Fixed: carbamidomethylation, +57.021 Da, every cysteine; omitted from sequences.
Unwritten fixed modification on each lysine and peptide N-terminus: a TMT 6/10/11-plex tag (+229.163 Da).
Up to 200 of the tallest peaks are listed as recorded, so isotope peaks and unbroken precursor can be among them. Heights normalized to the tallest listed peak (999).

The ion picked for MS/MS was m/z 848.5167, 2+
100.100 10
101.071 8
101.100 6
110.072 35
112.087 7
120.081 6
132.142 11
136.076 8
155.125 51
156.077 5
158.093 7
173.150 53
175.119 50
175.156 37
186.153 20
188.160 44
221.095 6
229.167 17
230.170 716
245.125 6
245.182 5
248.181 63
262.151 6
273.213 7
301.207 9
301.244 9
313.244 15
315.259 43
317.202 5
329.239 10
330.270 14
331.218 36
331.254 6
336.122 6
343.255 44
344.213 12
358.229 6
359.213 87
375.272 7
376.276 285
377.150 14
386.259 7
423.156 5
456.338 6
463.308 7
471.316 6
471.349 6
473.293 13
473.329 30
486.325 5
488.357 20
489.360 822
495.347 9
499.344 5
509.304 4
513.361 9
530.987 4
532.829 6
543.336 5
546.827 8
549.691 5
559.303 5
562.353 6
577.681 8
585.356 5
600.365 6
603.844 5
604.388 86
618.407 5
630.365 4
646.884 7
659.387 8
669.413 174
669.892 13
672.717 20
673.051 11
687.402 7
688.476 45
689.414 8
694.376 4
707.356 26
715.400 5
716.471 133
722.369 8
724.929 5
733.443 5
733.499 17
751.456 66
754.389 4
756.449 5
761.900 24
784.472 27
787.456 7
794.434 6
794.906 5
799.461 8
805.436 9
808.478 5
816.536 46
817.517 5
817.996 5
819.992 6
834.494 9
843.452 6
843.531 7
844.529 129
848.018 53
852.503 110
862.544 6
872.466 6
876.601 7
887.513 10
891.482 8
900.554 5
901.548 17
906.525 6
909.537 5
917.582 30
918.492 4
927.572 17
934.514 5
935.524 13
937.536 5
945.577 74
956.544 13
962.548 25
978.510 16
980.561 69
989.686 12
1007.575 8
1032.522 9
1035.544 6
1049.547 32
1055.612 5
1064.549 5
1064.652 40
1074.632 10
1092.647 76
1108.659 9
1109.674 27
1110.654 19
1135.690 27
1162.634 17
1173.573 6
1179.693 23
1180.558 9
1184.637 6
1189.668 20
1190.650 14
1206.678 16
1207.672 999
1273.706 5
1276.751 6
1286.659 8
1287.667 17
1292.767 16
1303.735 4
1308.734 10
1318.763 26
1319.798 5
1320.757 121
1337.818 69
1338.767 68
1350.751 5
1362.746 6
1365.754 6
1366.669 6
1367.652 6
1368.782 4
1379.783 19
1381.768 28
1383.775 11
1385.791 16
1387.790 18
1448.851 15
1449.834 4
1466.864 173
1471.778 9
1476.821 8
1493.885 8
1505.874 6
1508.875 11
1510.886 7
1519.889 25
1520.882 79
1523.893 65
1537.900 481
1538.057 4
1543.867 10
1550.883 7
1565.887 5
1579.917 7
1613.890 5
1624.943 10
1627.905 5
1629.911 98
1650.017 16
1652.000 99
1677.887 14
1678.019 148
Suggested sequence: EKQTFDLK - confident, 99%
Calculated monoisotopic mass: 1695.0176 Da
Cleavages seen: 7 of 7
Neutral mass: 1695.019 Da
Annotation: y1 376.28 | y2 489.36 | y3 604.39 | y4 751.46 | y5 852.50 | y6 980.56 | y7 1337.82 | y7 2+ 669.41 | b1 359.21 | b2 716.47 | b3 844.53 | b4 945.58 | b4 2+ 473.29 | b5 1092.65 | b5 2+ 546.83 | b6 1207.67 | b7 1320.76 | y2-H2O 471.35 | y4-H2O 733.44 | y5-H2O 834.49 | y6-H2O 962.55 | y7-H2O 1319.80 | b4-H2O 927.57 | b5-H2O 1074.63 | b6-H2O 1189.67 | b6-NH3 1190.65 | b7-NH3 1303.74 | a1 331.22 | a2 688.48 | a3 816.54 | a4 917.58 | a5 1064.65 | a7 1292.77 | internal KQ 486.33 | immonium Q 101.07 | immonium F 120.08 | tag ion 230.17

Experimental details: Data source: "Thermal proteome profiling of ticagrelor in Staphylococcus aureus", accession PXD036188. Sample from Staphylococcus aureus. Recorded for this sample: tmt mix: ticagrelor doses and temperatures (2D thermal proteome profiling). The protein sample was treated with trypsin for digestion. Which instrument? Q Exactive.